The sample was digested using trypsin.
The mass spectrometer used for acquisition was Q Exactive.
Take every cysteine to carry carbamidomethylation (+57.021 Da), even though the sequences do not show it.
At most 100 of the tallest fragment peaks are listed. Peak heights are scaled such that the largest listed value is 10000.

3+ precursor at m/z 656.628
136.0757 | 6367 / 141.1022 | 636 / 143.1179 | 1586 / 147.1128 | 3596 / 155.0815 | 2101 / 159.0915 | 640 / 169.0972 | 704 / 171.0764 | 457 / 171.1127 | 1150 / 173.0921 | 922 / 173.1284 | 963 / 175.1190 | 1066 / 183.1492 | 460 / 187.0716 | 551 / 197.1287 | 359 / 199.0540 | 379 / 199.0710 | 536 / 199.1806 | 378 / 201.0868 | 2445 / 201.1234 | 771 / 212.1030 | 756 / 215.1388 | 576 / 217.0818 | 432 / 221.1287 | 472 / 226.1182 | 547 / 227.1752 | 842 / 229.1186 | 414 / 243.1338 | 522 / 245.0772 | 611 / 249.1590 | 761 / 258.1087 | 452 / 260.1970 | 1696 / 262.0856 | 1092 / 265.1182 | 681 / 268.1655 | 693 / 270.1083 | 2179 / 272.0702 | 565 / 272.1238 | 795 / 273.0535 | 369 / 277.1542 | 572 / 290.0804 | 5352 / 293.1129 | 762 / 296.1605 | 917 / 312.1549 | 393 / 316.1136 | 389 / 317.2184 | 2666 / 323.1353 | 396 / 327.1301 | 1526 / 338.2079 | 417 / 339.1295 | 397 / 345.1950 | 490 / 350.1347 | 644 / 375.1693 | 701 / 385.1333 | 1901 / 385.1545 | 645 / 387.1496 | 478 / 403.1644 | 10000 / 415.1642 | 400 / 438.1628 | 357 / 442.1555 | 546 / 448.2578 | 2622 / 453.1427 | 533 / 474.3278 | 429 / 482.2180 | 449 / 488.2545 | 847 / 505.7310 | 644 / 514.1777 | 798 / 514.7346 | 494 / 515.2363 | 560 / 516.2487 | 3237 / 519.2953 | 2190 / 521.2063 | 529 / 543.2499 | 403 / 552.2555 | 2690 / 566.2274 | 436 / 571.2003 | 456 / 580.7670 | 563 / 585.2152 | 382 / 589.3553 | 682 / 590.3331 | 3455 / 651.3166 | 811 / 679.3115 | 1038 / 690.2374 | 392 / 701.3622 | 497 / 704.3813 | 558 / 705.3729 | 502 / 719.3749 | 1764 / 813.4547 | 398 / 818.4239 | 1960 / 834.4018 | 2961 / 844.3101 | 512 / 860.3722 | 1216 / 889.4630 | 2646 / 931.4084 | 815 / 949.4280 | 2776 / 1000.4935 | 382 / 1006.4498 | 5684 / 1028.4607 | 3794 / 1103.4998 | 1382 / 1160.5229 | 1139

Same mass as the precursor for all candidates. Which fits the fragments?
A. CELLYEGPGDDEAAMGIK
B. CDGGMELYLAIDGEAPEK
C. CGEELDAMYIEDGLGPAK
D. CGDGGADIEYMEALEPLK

CELLYEGPGDDEAAMGIK, labeled A.

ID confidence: 99%
Annotated peaks:
mz,ion
136.08,Y immonium
147.11,y1
155.08,GP internal
173.09,EA-28 internal
187.07,EG internal
199.18,LL-28 internal
201.09,EA internal
212.10,GPG internal
215.14,EL-28 internal
217.08,DE-28 internal
227.18,LL internal
243.13,EL internal
245.08,DE internal
249.16,LY-28 internal
260.20,y2
262.09,a2
265.12,YE-28 internal
270.11,PGD internal
272.07,b2-18
272.12,EAA internal
277.15,LY internal
290.08,b2
293.11,YE internal
316.11,DEA internal
317.22,y3
327.13,GPGD internal
350.13,YEG internal
375.17,a3
385.13,PGDD internal
385.15,b3-18
387.15,DEAA internal
403.16,b3
448.26,y4
488.25,a4
514.18,PGDDE internal
516.25,b4
519.30,y5
543.25,y11-18^2
552.26,y11^2
580.77,y12^2
585.22,PGDDEA internal
590.33,y6
651.32,a5
679.31,b5
701.36,y7-18
719.37,y7
834.40,y8
949.43,y9
1006.45,y10
1103.50,y11
1160.52,y12
Likely also present: GLLPATNYFCR/2 at m/z 656.33, with b2 171.11, y1 175.12, y3 482.22, y6 860.37, y7 931.41, y8 1028.46